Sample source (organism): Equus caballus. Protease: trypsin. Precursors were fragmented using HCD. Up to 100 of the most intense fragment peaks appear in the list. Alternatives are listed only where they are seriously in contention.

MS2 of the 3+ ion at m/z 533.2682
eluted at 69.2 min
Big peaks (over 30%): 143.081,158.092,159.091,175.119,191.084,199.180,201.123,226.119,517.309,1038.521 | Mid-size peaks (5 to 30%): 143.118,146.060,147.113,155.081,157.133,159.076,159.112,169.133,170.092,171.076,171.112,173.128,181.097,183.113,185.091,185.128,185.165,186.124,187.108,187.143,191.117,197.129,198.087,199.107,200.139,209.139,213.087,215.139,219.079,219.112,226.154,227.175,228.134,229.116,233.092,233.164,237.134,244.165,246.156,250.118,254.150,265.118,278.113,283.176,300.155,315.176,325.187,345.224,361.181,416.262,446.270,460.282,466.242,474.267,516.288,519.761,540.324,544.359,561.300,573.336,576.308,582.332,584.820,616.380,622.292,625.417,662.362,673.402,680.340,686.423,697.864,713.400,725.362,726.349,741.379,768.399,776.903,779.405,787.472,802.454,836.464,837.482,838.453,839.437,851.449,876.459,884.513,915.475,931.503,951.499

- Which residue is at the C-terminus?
  The residue is arginine (R).

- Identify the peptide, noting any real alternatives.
  SMEVISDYEKQLR
Chance of being right: 0.99

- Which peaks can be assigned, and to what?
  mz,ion
175.119,y1
416.262,y3
544.359,y4
673.402,y5
836.464,y6
951.499,y7
1038.521,y8
519.761,y8++
576.308,y9++
219.079,b2
158.092,y1-NH3
191.084,a2
Another precursor seems to contribute: KAPQVSTPTLVEIGR [z=3] - b2 200.139, y3 345.224, y4 474.267, y5 573.336, y6 686.423, y7 787.472